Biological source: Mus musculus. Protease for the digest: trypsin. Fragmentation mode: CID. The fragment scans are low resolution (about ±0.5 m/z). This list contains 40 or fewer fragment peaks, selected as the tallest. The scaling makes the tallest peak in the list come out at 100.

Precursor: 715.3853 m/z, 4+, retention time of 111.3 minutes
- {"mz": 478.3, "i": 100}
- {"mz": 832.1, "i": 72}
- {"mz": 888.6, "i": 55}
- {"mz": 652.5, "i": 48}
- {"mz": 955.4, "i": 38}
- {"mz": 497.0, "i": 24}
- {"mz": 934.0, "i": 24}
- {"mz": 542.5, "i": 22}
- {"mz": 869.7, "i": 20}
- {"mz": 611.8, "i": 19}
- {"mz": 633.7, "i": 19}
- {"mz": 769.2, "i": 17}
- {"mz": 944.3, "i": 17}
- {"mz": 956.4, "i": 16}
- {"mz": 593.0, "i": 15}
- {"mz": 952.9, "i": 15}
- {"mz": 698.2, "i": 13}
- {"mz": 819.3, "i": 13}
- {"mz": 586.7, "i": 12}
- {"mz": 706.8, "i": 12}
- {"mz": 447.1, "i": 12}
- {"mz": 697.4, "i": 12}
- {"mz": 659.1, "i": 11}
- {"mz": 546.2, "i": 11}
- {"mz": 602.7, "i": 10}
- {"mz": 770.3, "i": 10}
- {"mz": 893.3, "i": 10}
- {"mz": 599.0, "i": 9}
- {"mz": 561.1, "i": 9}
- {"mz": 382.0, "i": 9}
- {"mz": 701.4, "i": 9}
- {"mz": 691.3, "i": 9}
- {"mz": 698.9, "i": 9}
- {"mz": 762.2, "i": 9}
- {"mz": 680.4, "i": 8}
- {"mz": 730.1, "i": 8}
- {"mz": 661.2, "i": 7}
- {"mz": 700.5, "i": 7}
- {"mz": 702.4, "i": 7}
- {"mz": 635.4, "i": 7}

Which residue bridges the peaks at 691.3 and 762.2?
Spacing 70.9 -> alanine (A), residue mass 71.0.

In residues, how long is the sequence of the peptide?
23 residues.

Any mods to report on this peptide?
Yes. Modification list: a TMT 6/10/11-plex tag on the N-terminus.

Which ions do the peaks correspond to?
| m/z | ion |
|---|---|
| 546.2 | y4+ |
| 659.1 | y5+ +L |
| 730.1 | y6+ +A |
| 955.4 | y8+ +PQ |
| 478.3 | y8++ |
| 599.0 | y10++ +LQ |
| 769.2 | y13++ +NNL |
| 819.3 | y14++ +V |
| 869.7 | y15++ +T |
| 934.0 | y16++ +E |
| 691.3 | b4+ |
| 762.2 | b5+ +A |
| 893.3 | b6+ +M |
| 661.2 | b10++ |
| 832.1 | b13++ +NNL |
| 888.6 | b14++ +L |
| 956.4 | y8+ isotope |

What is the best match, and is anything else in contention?
[TMT6plex]-AYVQAMVETVNNLLQPQALNAWR
ID confidence: 99%

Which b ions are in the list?
b4, b5, b6, b10, b13 and b14.

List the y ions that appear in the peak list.
y4, y5, y6, y8, y10, y13, y14, y15 and y16.